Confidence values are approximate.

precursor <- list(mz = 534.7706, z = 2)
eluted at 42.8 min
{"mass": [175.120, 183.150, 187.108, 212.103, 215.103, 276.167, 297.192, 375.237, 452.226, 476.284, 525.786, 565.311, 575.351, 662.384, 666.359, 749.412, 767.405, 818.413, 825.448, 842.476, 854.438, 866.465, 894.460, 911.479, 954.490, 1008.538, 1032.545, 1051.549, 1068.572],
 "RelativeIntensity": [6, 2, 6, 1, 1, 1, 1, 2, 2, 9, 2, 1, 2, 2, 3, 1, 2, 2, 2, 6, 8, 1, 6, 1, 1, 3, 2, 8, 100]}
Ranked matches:
* DVSTTIYNR - confident, 99%
Molecular formula: C45H73N13O17 | Matched intensity: 15% | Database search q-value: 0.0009 | Protein match: G-protein coupled receptor-associated protein LMBRD2 (LMBRD2, Q68DH5) | Protein positions: 55-63 | Neutral mass: 1067.527 Da
Peak assignments: 175.120 y1, 452.226 y3, 565.311 y4, 666.359 y5, 767.405 y6, 854.438 y7, 215.103 b2, 187.108 a2

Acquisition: Organism(s): Homo sapiens. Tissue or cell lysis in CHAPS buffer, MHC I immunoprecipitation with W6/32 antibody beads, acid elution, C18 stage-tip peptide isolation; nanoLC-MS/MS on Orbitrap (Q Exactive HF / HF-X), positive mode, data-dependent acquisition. Recorded for this sample: extract: MHC class I immunoprecipitated peptides. These peptides were analyzed without prior protease digestion.